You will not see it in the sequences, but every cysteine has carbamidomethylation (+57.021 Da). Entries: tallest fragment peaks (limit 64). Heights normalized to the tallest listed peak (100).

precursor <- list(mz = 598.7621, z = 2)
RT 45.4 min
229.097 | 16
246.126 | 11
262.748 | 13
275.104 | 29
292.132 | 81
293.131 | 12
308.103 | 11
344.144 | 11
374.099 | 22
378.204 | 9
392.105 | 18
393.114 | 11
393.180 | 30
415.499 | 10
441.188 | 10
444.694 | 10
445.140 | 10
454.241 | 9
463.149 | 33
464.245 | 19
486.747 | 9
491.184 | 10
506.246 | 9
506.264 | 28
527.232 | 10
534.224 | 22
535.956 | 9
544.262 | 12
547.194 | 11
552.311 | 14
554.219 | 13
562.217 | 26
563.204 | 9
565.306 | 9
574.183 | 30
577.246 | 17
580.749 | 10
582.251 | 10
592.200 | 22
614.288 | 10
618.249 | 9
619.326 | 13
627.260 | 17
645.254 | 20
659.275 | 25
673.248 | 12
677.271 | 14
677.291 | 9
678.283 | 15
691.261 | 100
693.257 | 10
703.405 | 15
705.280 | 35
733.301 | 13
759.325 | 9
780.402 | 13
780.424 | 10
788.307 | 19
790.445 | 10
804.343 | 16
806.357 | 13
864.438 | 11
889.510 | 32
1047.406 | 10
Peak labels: 292.132 [y2 +CL], 393.180 [y3 +T], 506.264 [y4 +L], 344.144 [b3 +VED], 491.184 [b4 +M(+15.99)], 562.217 [b5 +A], 691.261 [b6 +E], 804.343 [b7 +L], 627.260 [b6-CH4SO], 673.248 [b6-H2O], 1047.406 [b9-H2O], 534.224 [a5], 463.149 [int EDM(+15.99)A]
Putative IDs:
  VEDM(+15.99)AELTCL: 0.99
Molecular formula: C48H81N11O20S2 | Precursor error: -0.4 ppm | Cleavages seen: 6 of 9 | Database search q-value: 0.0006 | Precursor neutral mass: 1195.510 Da | Peptide ends: one end was not made by the enzyme

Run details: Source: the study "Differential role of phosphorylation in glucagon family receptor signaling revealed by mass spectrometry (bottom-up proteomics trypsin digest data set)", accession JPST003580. The sample was obtained from Homo sapiens. The sample: strain: FreeStyle 293-F; material: cells; treatment: glucagon (1-29); dose: 1 µM; time: 10 min. enzyme=trypsin.